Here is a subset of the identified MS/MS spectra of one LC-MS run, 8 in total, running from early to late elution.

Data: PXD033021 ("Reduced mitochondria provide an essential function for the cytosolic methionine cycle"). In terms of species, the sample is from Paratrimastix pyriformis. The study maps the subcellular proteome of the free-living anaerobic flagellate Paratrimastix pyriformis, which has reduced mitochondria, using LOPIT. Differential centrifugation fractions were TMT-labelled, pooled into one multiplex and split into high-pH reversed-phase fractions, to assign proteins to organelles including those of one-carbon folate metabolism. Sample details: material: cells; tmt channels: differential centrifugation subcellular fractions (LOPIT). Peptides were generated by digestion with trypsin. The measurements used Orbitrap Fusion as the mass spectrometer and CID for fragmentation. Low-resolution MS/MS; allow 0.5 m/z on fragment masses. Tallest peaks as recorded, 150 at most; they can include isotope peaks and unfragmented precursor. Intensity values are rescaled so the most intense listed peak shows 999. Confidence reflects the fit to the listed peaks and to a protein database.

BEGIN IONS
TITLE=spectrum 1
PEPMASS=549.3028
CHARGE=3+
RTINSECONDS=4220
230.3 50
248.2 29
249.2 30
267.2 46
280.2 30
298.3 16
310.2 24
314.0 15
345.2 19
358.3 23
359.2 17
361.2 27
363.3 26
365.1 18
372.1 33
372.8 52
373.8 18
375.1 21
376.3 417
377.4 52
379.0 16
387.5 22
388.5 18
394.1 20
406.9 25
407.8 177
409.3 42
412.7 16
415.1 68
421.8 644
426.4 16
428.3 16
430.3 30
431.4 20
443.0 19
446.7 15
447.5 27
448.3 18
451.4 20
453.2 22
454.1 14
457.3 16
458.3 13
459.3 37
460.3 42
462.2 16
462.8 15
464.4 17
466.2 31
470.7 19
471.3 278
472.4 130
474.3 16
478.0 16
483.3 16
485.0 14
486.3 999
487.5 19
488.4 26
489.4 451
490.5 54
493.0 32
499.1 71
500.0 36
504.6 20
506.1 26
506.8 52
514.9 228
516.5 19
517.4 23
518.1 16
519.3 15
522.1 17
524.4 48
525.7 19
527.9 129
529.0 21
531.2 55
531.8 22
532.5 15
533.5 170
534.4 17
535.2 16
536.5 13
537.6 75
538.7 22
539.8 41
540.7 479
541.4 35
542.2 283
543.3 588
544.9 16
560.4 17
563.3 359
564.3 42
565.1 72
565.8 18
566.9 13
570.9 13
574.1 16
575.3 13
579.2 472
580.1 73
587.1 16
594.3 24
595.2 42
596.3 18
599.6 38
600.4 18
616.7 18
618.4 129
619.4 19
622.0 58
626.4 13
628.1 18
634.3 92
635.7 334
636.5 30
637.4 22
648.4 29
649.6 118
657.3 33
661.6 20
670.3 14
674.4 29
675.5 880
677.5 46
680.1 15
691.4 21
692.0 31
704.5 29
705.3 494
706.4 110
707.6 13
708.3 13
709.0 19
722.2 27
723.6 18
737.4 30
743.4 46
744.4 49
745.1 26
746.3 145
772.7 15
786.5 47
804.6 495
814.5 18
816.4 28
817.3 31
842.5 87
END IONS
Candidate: (+229.16)-FADAAHEGEIK(+229.16) - 99%
PTMs: a TMT 6/10/11-plex tag on the N-terminus and a TMT 6/10/11-plex tag on K11; Mass error: -0.7 ppm; Matched intensity: 63%; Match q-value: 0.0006; Organism: Paratrimastix pyriformis; Observed mass: 1644.887 Da
Annotated peaks:
376.3	y1
489.4	y2
618.4	y3
675.5	y4
804.6	y5
542.2	y8(2+)
563.3	b3
634.3	b4
705.3	b5
842.5	b6
421.8	b6(2+)
486.3	b7(2+)
514.9	b8(2+)
579.2	b9(2+)
533.5	y8-H2O(2+)
471.3	y6(2+) or y2-H2O
635.7	b10(2+) or y10(2+)
543.3	parent-H2O(3+)
490.5	y2+i
564.3	b3+i
619.4	y3+i
706.4	b5+i

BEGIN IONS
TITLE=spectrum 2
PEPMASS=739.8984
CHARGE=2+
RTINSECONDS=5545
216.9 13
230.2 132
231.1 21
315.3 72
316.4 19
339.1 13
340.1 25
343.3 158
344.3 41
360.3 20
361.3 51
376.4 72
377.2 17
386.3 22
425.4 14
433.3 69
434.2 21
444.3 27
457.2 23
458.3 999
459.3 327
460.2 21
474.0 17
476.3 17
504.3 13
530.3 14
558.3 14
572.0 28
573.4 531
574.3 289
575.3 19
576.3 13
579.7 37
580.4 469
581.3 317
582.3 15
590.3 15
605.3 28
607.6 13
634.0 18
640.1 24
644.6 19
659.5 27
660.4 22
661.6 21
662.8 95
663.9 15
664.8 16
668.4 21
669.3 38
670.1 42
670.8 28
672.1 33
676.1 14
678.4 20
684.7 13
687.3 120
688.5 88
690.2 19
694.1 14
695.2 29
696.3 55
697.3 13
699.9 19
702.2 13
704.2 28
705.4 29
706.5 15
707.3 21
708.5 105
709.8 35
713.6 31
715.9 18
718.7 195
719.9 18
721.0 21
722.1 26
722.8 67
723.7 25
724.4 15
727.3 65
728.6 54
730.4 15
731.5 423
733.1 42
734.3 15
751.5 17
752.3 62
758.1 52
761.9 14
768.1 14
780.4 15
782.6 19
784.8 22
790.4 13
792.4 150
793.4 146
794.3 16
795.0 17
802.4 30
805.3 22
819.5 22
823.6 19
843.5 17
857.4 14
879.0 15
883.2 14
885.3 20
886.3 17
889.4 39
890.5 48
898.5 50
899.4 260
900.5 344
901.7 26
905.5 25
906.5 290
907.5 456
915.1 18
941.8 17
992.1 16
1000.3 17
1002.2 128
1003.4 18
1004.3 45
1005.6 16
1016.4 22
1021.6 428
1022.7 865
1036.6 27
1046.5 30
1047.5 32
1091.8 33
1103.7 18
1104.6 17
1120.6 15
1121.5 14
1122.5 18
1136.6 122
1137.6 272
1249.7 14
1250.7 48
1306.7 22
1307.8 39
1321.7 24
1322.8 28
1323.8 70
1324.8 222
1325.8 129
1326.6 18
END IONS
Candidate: (+229.16)-LN(+0.98)DNPDFGK(+229.16) - 99%
PTMs: a TMT 6/10/11-plex tag on the N-terminus, deamidation on N2 and a TMT 6/10/11-plex tag on K9; Mass error: +0.3 ppm; Matched intensity: 37%; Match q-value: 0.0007; Organism: Paratrimastix pyriformis; Observed mass: 1477.782 Da
Annotated peaks:
376.4	y1
433.3	y2
580.4	y3
792.4	y5
906.5	y6
1021.6	y7
1136.6	y8
343.3	b1
458.3	b2
573.4	b3
687.3	b4
899.4	b6
1046.5	b7
678.4	y4-NH3
669.3	b4-H2O
315.3	a1
377.2	y1+i
434.2	y2+i
459.3	b2+i

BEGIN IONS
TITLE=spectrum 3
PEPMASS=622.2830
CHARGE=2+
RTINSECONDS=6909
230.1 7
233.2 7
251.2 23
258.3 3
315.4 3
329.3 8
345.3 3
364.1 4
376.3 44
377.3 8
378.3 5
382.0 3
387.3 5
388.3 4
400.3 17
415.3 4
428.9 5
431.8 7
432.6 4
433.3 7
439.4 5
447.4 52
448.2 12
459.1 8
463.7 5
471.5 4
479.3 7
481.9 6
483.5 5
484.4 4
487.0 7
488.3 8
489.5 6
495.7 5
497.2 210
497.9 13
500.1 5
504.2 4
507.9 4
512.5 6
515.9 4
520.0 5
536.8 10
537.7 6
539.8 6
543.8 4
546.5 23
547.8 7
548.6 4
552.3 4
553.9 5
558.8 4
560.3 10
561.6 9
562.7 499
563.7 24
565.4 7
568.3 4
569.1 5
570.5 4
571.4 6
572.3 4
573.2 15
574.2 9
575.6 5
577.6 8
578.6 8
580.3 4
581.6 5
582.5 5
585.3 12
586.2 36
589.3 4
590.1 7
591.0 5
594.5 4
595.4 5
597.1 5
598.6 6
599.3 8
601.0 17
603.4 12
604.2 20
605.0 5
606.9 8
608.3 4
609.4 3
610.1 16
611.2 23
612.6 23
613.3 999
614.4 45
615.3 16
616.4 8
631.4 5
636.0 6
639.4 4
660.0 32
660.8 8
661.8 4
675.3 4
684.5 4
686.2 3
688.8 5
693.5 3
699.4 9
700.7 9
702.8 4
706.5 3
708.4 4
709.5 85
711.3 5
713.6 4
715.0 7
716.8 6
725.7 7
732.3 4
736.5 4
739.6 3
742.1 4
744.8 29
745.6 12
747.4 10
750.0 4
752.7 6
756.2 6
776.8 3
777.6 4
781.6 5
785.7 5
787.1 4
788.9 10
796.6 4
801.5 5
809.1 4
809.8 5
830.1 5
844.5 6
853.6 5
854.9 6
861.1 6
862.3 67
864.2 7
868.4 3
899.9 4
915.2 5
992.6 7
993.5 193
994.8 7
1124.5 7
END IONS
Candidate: (+229.16)-VASMEDMMT - 95%
PTMs: a TMT 6/10/11-plex tag on the N-terminus; Mass error: +1.4 ppm; Matched intensity: 46%; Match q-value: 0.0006; Organism: Paratrimastix pyriformis; Observed mass: 1242.551 Da
Annotated peaks:
251.2	y2
497.2	y4
862.3	b6
993.5	b7
613.3	parent-H2O(2+)

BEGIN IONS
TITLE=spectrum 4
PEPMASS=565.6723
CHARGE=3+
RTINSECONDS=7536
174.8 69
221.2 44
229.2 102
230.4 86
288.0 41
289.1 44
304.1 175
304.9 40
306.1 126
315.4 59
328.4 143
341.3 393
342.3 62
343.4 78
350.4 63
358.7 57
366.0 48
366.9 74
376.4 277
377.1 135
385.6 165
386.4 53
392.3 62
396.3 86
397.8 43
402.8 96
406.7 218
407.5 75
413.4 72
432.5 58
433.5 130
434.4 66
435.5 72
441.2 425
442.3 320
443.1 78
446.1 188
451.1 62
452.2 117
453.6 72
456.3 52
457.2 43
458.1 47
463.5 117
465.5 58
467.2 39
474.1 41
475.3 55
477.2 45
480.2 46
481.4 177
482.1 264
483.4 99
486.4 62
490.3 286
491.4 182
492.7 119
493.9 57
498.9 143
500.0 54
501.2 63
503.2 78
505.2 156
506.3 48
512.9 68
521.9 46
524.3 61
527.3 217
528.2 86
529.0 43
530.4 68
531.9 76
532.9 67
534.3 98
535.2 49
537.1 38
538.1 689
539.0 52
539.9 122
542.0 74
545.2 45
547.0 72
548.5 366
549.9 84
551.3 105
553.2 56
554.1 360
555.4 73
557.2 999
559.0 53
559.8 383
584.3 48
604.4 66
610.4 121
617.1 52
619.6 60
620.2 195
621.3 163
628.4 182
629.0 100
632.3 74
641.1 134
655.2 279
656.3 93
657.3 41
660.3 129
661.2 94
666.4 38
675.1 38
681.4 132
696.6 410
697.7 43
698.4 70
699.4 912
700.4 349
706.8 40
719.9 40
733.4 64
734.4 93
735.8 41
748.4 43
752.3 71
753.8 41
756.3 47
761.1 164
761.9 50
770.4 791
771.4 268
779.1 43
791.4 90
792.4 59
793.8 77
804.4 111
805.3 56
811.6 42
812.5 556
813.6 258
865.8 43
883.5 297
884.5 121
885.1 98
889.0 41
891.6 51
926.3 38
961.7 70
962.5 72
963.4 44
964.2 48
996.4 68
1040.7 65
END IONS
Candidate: (+229.16)-LIATALLDTIHER - 99%
PTMs: a TMT 6/10/11-plex tag on the N-terminus; Mass error: +1.2 ppm; Matched intensity: 39%; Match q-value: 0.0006; Organism: Paratrimastix pyriformis; Observed mass: 1693.995 Da
Annotated peaks:
304.1	y2
441.2	y3
554.1	y4
655.2	y5
770.4	y6
385.6	y6(2+)
883.5	y7
498.9	y8(2+)
534.3	y9(2+)
620.2	y11(2+)
456.3	b2
527.3	b3
628.4	b4
699.4	b5
812.5	b6
406.7	b6(2+)
463.5	b7(2+)
696.6	b11(2+)
761.1	b12(2+)
610.4	b4-H2O
681.4	b5-H2O
559.8	parent-H2O(3+)
528.2	b3+i
656.3	y5+i
700.4	b5+i
771.4	y6+i
813.6	b6+i
884.5	y7+i

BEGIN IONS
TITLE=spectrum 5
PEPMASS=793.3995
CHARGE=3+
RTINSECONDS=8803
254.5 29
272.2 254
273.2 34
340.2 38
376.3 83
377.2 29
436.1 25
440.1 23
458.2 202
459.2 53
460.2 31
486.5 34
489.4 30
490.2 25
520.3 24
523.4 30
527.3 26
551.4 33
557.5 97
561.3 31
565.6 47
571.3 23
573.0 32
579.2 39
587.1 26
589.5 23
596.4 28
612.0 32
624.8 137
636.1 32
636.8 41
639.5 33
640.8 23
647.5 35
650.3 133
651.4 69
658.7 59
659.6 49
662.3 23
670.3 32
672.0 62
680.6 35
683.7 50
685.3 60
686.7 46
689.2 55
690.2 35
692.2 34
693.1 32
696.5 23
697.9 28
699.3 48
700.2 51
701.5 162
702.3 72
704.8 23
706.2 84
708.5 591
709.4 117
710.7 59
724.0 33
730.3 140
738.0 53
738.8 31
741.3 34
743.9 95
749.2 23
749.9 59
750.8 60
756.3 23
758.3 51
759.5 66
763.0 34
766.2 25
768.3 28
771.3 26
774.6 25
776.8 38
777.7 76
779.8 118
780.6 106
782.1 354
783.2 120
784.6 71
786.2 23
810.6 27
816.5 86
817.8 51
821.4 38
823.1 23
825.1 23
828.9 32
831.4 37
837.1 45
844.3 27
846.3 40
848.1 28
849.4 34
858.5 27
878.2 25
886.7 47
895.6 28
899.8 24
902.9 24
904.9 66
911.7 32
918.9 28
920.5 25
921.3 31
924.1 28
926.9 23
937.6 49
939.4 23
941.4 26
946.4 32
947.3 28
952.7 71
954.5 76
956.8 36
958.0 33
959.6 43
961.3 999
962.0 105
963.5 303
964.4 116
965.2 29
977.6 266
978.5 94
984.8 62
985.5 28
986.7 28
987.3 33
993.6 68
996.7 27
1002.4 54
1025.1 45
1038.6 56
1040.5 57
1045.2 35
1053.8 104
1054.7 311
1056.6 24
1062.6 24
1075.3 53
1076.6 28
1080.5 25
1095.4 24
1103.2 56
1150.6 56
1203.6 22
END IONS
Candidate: (+229.16)-GYEAPTEPQNVFMNLWPR - 90%
PTMs: a TMT 6/10/11-plex tag on the N-terminus; Mass error: +1.6 ppm; Matched intensity: 40%; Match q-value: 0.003; Organism: Paratrimastix pyriformis; Observed mass: 2377.177 Da
Annotated peaks:
272.2	y2
458.2	y3
571.3	y4
685.3	y5
963.5	y7
1062.6	y8
701.5	y11(2+)
579.2	b3
650.3	b4
977.6	b7
708.5	b11(2+)
782.1	b12(2+)
961.3	b15(2+)
1053.8	b16(2+)
816.5	y6 or y13(2+)
459.2	y3+i
651.4	b4+i
964.4	y7+i
978.5	b7+i

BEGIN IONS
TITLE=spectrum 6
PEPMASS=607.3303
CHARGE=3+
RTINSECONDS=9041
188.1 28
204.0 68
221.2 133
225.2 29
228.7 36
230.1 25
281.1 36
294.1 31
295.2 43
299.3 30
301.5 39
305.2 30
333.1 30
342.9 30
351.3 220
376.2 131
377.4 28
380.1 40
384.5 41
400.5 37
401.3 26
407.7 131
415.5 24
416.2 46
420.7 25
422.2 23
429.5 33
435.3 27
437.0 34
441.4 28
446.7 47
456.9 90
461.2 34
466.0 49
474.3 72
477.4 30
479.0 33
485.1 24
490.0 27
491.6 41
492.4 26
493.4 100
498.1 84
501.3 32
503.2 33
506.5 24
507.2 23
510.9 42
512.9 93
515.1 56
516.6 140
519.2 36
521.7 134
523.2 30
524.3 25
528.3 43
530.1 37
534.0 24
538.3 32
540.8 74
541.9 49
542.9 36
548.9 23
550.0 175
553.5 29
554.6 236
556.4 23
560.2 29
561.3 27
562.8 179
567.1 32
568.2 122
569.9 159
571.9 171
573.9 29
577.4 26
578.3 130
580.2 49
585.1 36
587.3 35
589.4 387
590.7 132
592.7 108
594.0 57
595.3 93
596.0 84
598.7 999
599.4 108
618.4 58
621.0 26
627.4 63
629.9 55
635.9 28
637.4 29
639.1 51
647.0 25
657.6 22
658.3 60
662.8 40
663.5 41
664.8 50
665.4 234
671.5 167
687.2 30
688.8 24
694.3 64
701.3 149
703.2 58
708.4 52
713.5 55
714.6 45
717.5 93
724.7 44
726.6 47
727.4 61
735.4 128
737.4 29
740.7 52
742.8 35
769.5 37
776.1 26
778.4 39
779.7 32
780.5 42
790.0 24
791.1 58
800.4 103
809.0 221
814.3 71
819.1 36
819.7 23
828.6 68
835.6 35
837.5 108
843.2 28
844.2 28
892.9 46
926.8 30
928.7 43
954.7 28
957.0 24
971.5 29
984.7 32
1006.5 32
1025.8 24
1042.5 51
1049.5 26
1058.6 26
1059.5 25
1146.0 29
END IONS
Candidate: (+229.16)-SIATVLNGGLDAQFGQ - 90%
PTMs: a TMT 6/10/11-plex tag on the N-terminus; Mass error: +0.7 ppm; Matched intensity: 21%; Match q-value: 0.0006; Organism: Paratrimastix pyriformis; Observed mass: 1818.969 Da
Annotated peaks:
204.0	y2
351.3	y3
550.0	y5
665.4	y6
778.4	y7
1006.5	y10
501.3	b3
701.3	b5
493.4	b8(2+)
1042.5	b9
521.7	b9(2+)
578.3	b10(2+)
671.5	b12(2+)
735.4	b13(2+)
809.0	b14(2+)
837.5	b15(2+)
512.9	b9-H2O(2+)

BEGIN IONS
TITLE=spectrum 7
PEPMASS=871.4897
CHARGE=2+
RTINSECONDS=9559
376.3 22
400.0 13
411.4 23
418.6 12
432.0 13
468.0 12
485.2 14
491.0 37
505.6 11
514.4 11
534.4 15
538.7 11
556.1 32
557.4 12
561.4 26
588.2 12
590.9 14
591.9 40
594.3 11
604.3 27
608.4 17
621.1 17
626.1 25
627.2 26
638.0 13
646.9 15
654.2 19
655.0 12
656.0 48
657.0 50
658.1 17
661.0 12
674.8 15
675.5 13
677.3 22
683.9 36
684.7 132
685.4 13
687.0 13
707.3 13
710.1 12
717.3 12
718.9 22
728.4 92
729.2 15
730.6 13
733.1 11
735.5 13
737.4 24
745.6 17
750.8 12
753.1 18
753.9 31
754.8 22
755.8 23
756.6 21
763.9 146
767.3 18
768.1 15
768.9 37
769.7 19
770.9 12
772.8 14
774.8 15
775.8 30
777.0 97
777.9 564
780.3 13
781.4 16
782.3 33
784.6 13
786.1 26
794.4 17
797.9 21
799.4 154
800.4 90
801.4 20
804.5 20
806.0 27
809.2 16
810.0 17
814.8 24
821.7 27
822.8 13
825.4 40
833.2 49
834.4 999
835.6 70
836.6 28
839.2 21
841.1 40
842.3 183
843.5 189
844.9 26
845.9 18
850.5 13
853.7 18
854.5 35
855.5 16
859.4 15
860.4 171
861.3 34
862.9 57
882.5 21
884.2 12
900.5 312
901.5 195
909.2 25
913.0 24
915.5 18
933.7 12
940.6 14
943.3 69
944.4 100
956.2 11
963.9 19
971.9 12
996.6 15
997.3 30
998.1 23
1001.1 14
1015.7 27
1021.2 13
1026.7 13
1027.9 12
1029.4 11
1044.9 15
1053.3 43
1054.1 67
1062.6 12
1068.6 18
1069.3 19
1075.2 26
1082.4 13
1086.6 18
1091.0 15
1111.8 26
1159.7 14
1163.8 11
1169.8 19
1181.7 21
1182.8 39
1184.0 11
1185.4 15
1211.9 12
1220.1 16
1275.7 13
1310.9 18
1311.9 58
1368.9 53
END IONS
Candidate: (+229.16)-ALAATAATPALEGWLG - 99%
PTMs: a TMT 6/10/11-plex tag on the N-terminus; Mass error: +2.0 ppm; Matched intensity: 17%; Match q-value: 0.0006; Organism: Paratrimastix pyriformis; Observed mass: 1740.965 Da
Annotated peaks:
842.3	y8
728.4	b6
799.4	b7
900.5	b8
1181.7	b11
882.5	b8-H2O
729.2	b6+i
800.4	b7+i
901.5	b8+i

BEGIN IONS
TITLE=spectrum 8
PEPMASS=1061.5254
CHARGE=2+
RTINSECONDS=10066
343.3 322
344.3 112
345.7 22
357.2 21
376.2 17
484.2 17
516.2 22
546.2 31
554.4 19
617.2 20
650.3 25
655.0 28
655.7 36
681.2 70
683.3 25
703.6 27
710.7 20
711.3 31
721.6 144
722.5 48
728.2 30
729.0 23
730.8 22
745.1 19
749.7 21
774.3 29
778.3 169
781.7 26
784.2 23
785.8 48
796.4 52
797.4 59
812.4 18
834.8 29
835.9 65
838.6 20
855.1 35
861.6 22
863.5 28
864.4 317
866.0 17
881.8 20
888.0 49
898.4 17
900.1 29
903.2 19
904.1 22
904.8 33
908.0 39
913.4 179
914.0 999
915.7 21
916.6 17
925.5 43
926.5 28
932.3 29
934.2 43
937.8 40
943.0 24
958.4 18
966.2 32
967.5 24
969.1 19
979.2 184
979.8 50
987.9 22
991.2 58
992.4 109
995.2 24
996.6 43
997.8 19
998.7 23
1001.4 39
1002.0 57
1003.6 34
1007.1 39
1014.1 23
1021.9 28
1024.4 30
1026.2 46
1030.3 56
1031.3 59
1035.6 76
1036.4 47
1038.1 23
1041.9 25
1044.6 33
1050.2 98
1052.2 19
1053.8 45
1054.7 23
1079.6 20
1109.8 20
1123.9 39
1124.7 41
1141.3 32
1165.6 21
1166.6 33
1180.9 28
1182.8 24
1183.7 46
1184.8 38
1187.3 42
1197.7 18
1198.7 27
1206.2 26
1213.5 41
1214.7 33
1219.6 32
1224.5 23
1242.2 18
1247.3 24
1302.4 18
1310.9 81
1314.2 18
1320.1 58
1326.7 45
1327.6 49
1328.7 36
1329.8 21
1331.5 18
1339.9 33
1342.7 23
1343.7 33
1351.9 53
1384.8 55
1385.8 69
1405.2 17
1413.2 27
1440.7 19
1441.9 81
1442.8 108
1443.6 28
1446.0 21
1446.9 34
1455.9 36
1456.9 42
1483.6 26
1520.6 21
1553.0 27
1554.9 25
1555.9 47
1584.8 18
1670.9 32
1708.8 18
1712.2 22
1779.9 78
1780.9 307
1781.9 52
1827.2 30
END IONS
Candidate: (+229.16)-IPGGEIEQC(+57.02)EVLDGVMF - 90%
PTMs: a TMT 6/10/11-plex tag on the N-terminus and carbamidomethylation on C9; Mass error: +1.8 ppm; Matched intensity: 13%; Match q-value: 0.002; Organism: Paratrimastix pyriformis; Observed mass: 2121.036 Da
Annotated peaks:
1326.7	y11
1779.9	y16
343.3	b1
925.5	b7
1053.8	b8
1342.7	b10
1441.9	b11
1554.9	b12
778.3	b6-H2O
1035.6	b8-H2O
926.5	b7+i
1054.7	b8+i